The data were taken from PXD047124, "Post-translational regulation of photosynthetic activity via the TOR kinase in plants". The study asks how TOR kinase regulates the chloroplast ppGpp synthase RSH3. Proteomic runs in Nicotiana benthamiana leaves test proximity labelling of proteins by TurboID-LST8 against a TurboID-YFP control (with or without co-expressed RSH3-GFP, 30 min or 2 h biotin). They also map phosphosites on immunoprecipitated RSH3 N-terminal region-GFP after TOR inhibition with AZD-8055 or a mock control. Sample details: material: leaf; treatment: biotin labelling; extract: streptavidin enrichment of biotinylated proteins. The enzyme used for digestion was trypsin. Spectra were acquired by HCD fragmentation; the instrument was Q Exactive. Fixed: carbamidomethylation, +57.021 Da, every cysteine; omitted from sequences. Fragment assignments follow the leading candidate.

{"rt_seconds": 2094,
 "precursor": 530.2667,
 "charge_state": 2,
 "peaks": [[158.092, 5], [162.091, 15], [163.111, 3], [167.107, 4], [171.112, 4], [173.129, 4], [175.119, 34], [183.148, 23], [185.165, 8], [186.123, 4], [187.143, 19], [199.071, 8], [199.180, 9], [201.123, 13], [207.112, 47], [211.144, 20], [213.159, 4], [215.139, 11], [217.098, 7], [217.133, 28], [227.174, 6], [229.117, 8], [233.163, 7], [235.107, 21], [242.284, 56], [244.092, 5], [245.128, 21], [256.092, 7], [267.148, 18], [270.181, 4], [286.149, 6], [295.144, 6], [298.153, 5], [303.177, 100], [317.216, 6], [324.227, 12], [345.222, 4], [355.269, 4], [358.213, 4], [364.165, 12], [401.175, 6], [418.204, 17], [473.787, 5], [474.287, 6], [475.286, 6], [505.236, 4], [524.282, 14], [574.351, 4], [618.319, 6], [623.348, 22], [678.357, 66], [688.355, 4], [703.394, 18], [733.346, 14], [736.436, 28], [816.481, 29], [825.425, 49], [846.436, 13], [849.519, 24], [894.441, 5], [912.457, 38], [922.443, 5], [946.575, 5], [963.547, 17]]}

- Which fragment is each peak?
  158.092 = y1-NH3 | 175.119 = y1 | 201.123 = int(ID-CO) | 207.112 = a2 | 217.098 = b2-H2O | 229.117 = int(ID) | 235.107 = b2 | 244.092 = int(DQ) | 267.148 = int(FF-CO) | 286.149 = y2-NH3 | 295.144 = int(FF) | 303.177 = y2 | 364.165 = b3-H2O | 401.175 = y3-NH3 | 418.204 = y3 | 678.357 = y5 | 825.425 = y6 | 894.441 = y7-H2O | 912.457 = y7

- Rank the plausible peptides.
  FSFFIDQR, 99%

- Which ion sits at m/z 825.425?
  The peak at m/z 825.425 comes from y6, that is, the last 6 residues (FFIDQR), charge 1+.

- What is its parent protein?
  Cationic amino acid transporter 2, vacuolar-like (LOC104241404, A0A1U7XRE0, Nicotiana sylvestris), residues 492 to 499 (other genes whose proteins hold it: 1).